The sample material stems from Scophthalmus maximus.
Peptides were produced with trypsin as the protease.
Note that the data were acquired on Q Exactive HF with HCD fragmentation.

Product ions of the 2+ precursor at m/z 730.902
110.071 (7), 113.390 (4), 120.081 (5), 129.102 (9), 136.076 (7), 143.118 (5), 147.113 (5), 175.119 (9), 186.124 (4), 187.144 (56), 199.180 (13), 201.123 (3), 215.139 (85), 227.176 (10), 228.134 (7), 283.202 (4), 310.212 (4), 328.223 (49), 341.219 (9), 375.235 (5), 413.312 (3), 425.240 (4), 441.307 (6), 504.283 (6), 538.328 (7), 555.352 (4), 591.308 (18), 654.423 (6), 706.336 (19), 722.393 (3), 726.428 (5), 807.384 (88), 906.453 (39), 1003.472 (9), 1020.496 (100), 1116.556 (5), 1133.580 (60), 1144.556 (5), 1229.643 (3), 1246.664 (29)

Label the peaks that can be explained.
y1 +R at 175.119; y3 +SI at 375.235; y4 +E at 504.283; y5 +S at 591.308; y6 +D at 706.336; y7 +T at 807.384; y8 +V at 906.453; y9 +N at 1020.496; y10 +L at 1133.580; y11 +L at 1246.664; b2 +TL at 215.139; b3 +L at 328.223; b4 +L at 441.307; b5 +N at 555.352; b6 +V at 654.423; y9-17 at 1003.472; y10-17 at 1116.556; y11-17 at 1229.643; b3-18 at 310.212; b5-17 at 538.328; a2 at 187.144; a4 at 413.312; precursor-17(2+) at 722.393; internal LL-28 at 199.180; internal VT at 201.123; internal LL at 227.176; internal LN at 228.134; internal LLN at 341.219

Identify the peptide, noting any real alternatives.
TLLLNVTDSESIR
Assignment confidence: 99%
Other candidates: none found

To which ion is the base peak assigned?
m/z 1020.496 = y9; the last 9 residues (NVTDSESIR), charge 1+.

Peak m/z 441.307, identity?
The ion b4 gives the peak at m/z 441.307; it corresponds to the first 4 residues (TLLL), charge 1+.

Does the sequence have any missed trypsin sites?
Zero missed sites.